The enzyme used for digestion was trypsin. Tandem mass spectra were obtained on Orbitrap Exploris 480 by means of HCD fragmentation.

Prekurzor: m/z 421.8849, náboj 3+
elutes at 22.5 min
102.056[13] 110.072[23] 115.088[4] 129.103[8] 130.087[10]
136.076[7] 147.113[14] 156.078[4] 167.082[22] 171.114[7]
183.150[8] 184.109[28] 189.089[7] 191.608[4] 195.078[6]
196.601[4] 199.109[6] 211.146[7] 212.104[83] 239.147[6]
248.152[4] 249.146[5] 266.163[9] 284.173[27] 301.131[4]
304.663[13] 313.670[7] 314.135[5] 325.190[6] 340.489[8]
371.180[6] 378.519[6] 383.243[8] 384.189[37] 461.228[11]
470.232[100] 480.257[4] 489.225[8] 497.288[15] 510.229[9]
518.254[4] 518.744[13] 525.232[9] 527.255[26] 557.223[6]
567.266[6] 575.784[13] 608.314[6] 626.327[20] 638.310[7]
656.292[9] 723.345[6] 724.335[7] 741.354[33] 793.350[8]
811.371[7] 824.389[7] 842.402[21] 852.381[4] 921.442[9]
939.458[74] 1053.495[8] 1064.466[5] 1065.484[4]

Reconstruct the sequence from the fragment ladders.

The precursor is at m/z 421.8849, its charge is 3+, and its neutral mass is 1262.633 Da.

From a start of water plus a proton (19.018), the y ions read from the C-terminal end:
y1 147.113: +128.095 = K
y2 284.173: +137.060 = H
y3 383.243: +99.070 = V
y4 497.288: +114.045 = N
y5 626.327: +129.039 = E
y6 741.354: +115.027 = D
y7 842.402: +101.048 = T
y8 939.458: +97.056 = P
y9 1053.495: +114.037 = N
The last y ion falls 210.15 short of MH+, which corresponds to a gap that fits L/I + P (order open)

b ions read from the N-terminal end; the starting point is a proton (1.007):
b2 211.146: +210.139 = a gap that fits L/I + P (order open)
b3 325.190: +114.044 = N
b ion 638.310: +313.120 = residues not identified by this step

From these steps alone: [gap 210.139]NPTDENVHK.

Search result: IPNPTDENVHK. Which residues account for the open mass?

The gap of 210.139 is IP, calculated 210.137.
Peptide mass: 1262.626 Da (calculated).

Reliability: 0.99
Annotation: 102.06 -> Imm-E; 110.07 -> Imm-H; 129.10 -> y1-H2O; 130.09 -> y1-NH3; 147.11 -> y1; 171.11 -> internal PT-CO; 183.15 -> a2; 184.11 -> internal PN-CO; 199.11 -> internal PT; 211.15 -> b2; 212.10 -> internal PN; 249.15 -> y4^2; 266.16 -> y2-H2O; 284.17 -> y2; 304.66 -> y5-H2O^2; 313.67 -> y5^2; 314.14 -> internal PTD; 325.19 -> b3; 371.18 -> y6^2; 383.24 -> y3; 384.19 -> y10^3; 461.23 -> y8-H2O^2; 470.23 -> y8^2; 480.26 -> y4-NH3; 497.29 -> y4; 518.25 -> y9-H2O^2; 518.74 -> y9-NH3^2; 525.23 -> internal PNPTD; 527.26 -> y9^2; 557.22 -> internal PTDEN; 567.27 -> y10-NH3^2; 575.78 -> y10^2; 608.31 -> y5-H2O; 626.33 -> y5; 638.31 -> b6; 656.29 -> internal PTDENV; 723.35 -> y6-H2O; 724.34 -> y6-NH3; 741.35 -> y6; 824.39 -> y7-H2O; 842.40 -> y7; 921.44 -> y8-H2O; 939.46 -> y8; 1053.50 -> y9